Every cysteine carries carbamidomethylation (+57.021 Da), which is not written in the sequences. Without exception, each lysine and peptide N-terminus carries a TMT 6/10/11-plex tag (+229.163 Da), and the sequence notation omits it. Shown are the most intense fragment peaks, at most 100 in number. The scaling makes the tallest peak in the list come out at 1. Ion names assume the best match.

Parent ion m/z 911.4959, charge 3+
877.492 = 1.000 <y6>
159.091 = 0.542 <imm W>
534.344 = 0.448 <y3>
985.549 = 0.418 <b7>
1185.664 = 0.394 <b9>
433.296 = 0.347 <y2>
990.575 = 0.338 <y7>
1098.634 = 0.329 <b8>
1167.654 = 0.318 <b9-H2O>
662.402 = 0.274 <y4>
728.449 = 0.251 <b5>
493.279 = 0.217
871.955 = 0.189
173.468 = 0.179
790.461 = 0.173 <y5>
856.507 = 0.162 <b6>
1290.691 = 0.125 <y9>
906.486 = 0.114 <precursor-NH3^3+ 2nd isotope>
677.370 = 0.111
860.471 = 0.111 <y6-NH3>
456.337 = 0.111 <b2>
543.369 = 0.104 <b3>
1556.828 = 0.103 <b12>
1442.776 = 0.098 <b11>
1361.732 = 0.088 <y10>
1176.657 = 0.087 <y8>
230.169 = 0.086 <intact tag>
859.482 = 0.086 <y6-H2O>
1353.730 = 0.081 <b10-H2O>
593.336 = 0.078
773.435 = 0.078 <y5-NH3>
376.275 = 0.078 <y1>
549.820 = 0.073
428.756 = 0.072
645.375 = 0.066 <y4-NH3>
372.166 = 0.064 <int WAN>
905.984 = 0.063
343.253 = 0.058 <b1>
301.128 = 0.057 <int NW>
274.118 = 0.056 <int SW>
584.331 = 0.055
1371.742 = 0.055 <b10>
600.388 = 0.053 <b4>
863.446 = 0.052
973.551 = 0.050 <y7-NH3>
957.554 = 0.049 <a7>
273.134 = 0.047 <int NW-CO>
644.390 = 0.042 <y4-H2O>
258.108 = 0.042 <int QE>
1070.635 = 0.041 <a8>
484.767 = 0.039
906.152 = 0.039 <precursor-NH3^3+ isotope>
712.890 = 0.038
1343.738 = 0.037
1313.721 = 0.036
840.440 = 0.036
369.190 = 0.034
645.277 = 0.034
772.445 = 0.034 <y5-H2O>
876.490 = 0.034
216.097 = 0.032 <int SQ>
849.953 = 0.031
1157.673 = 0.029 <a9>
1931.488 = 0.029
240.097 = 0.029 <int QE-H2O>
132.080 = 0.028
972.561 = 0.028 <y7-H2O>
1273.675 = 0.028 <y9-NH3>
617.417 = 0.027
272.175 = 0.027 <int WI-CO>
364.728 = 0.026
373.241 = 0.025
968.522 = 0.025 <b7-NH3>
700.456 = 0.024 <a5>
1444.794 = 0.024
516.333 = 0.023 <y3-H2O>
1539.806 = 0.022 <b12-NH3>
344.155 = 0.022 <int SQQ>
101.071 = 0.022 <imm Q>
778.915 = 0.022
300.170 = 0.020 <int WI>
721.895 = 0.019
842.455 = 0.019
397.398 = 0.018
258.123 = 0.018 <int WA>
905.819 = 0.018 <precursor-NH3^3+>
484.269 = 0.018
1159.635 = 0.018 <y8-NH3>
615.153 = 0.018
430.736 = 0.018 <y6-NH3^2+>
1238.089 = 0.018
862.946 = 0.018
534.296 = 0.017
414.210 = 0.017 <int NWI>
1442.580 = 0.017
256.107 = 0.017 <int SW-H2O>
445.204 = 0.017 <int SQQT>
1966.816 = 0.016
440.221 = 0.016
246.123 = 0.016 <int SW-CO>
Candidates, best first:
#1 ILSGQQELSWANWISQQTGK (prob. 99%)
Cleavages seen: 19 of 19; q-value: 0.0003; Protein: Uncharacterized protein (CTHT_0011220, G0S0U0); Protein positions: 184-203; Order not shown by the fragments: none

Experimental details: The sample was obtained from Thermochaetoides thermophila. Recorded for this sample: strain: CGMCC 3.17990; material: mycelium; medium: CCM medium; time: 3 days growth; temperature: 30, 50 and 55 °C mixed in one TMT set; fraction: 6. Peptides were produced with trypsin as the protease. Recorded with HCD fragmentation (instrument: Q Exactive Plus).